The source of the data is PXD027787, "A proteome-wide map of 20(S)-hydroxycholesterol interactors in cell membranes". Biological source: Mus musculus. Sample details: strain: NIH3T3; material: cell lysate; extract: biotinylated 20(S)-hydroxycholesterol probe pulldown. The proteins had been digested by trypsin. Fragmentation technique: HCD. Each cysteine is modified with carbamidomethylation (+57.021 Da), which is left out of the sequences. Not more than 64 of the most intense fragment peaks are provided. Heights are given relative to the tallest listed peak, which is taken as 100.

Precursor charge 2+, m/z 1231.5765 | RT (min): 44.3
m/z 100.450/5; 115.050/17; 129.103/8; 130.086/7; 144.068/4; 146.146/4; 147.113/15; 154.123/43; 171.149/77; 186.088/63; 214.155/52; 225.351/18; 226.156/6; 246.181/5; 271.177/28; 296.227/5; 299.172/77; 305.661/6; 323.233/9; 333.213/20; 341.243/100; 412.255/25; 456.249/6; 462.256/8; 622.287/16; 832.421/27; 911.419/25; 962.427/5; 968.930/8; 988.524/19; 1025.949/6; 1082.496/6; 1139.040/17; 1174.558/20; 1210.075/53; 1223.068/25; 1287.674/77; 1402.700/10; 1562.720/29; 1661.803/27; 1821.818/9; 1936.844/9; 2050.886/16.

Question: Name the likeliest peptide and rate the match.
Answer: [Carbamyl]-AALLNDCVCDGLERPICESVK
Probability: 0.85

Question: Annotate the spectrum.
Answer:
b1	115.050
y1-H2O	129.103
y1-NH3	130.086
y1	147.113
b2	186.088
y2	246.181
a3	271.177
b3	299.172
y3	333.213
b4	412.255
int. LLND	456.249
y4	462.256
y5	622.287
y7	832.421
y15²⁺	911.419
y16²⁺	968.930
y8	988.524
y17²⁺	1025.949
y18²⁺	1082.496
y19²⁺	1139.040
y20²⁺	1174.558
p-NH3²⁺	1223.068
y11	1287.674
y12	1402.700
y13	1562.720
y14	1661.803
y15	1821.818
y16	1936.844
y17	2050.886

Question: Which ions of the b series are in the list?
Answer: b1, b2, b3 and b4.